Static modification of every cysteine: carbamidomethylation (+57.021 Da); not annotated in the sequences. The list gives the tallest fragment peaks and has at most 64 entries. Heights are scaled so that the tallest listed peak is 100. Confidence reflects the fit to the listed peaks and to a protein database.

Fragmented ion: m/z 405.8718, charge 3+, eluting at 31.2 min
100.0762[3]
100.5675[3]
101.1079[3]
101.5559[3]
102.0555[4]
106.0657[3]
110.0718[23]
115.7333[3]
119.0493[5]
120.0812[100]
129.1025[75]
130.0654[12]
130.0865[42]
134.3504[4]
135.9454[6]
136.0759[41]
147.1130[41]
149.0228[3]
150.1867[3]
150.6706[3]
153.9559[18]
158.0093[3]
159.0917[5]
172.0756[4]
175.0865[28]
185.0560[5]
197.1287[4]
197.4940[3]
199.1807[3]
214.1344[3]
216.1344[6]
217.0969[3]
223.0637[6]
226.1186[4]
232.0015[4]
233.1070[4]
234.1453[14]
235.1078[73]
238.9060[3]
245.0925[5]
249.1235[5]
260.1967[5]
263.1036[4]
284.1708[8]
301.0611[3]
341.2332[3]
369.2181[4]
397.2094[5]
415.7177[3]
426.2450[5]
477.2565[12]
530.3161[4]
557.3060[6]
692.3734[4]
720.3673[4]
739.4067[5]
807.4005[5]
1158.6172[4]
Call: DFTDRLAYSK (99%)
Molecular formula: C54H82N14O18; Theoretical neutral mass: 1214.5932 Da; Explained intensity: 64%; Bonds covered: 5 of 9; Source protein: Nesprin-2 (Syne2, Q6ZWQ0); Location: 5487-5496; Measured neutral mass: 1214.594 Da
Peak identities: 147.1130 y1, 234.1453 y2, 397.2094 y3, 369.2181 y6 2+, 477.2565 y8 2+, 263.1036 b2, 129.1025 y1-H2O, 130.0865 y1-NH3, 216.1344 y2-H2O, 245.0925 b2-H2O, 235.1078 a2, 249.1235 int FT, 101.1079 imm(K), 120.0812 imm(F), 136.0759 imm(Y)

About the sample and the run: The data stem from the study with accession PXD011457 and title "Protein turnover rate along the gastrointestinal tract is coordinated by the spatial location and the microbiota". Sample from Mus musculus. Experimental condition: fraction: SAX fraction pH 3. Proteolysis was carried out with trypsin. Fragmented using HCD.